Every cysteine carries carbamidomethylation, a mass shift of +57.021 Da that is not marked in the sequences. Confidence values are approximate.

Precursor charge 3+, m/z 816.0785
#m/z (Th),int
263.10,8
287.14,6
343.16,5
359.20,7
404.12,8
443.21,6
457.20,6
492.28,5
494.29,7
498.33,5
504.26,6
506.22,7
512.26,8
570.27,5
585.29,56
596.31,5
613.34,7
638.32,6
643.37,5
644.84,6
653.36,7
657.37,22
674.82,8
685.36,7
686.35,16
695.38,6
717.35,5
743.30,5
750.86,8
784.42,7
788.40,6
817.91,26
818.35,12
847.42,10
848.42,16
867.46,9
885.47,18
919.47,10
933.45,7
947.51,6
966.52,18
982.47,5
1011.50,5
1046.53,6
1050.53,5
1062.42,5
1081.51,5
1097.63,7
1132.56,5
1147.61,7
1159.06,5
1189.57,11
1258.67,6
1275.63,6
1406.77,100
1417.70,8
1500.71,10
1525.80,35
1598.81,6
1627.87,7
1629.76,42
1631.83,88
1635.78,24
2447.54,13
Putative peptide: LAK(+86.04)EQGATVLCGGEVYVPEDPK 35%; else another sequence or form 65%
Marked peaks: internal-GGEV at 343.16, y3+ at 359.20, internal-CGGE at 404.12, y5+ at 585.29, b13++ at 686.35, b6-H2O+ at 695.38, b14++ at 750.86, b7+ at 784.42, y7+ at 847.42, b8-H2O+ at 867.46, b8+ at 885.47, b9-H2O+ at 966.52, b10+ at 1097.63, y10+ at 1132.56, y11+ at 1189.57, b14+ at 1500.71

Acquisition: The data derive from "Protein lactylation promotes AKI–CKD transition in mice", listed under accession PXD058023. The sample was sourced from Mus musculus. Recorded for this sample: material: kidney. Proteins were cut into peptides with trypsin. Tandem mass spectra were obtained on timsTOF Pro. Where isotope peaks gave a fragment's charge, it was converted to its singly charged m/z.